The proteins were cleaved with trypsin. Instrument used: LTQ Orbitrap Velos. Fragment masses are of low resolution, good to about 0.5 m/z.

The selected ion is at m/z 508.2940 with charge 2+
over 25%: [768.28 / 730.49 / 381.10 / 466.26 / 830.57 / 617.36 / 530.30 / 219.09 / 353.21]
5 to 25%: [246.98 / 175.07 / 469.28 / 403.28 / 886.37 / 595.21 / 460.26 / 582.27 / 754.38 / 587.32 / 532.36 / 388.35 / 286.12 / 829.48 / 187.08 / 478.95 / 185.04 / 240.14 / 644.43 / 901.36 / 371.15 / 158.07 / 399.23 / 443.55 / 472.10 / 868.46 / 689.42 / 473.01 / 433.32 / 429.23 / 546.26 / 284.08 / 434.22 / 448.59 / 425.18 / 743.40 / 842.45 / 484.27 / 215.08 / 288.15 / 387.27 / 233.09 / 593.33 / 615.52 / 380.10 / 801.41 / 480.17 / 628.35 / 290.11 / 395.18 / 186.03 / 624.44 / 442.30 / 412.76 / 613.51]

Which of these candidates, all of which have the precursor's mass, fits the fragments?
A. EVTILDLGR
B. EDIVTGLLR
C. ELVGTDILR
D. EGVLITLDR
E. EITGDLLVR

D
b and y ions matched: 4 for A, 5 for B, 8 for C, 12 for D and 5 for E.

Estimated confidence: 0.99
Marked peaks: 158.07 y_1-NH3; 175.07 y_1; 187.08 b_2; 286.12 b_3; 290.11 y_2; 399.23 b_4; 403.28 y_3; 484.27 a_5; 617.36 y_5; 730.49 y_6; 829.48 y_7